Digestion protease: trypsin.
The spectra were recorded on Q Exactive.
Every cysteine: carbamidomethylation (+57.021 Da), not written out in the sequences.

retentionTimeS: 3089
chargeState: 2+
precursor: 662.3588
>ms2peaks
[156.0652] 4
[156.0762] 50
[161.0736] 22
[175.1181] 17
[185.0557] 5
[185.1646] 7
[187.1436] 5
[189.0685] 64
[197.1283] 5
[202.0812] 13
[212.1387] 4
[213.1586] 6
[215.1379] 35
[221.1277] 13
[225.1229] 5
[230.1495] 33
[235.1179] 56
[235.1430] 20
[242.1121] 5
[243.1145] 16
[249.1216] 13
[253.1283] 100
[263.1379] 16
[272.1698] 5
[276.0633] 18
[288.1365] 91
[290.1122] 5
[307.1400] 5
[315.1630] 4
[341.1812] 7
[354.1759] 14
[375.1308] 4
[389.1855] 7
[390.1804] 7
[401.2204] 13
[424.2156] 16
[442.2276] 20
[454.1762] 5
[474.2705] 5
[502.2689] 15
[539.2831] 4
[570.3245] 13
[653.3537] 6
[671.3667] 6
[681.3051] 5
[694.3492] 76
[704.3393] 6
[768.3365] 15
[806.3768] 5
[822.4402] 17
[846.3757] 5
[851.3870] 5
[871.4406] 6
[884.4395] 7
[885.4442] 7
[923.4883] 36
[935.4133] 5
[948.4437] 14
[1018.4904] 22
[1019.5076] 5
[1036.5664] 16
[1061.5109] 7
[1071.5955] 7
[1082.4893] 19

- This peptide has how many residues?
  The peptide has 13 residues.

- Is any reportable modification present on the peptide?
  No, none.

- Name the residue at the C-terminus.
  Histidine (H).

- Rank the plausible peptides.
  GMVITKPGSVTPH
Est. probability: 0.99

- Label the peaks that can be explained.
  m/z 156.0762: y1+
m/z 161.0736: a2+
m/z 185.1646: int VI-CO
m/z 187.1436: int IT-CO
m/z 189.0685: b2+
m/z 197.1283: int IT-H2O
m/z 212.1387: int TK-H2O
m/z 213.1586: int VI
m/z 215.1379: int IT
m/z 230.1495: int TK
m/z 235.1179: y2-H2O+
m/z 242.1121: int PGS
m/z 253.1283: y2+
m/z 288.1365: b3+
m/z 341.1812: int PGSV
m/z 354.1759: y3+
m/z 401.2204: b4+
m/z 442.2276: int PGSVT
m/z 474.2705: a5+
m/z 502.2689: b5+
m/z 539.2831: int PGSVTP
m/z 653.3537: precursor-H2O++
m/z 694.3492: y7+
m/z 822.4402: y8+
m/z 923.4883: y9+
m/z 1036.5664: y10+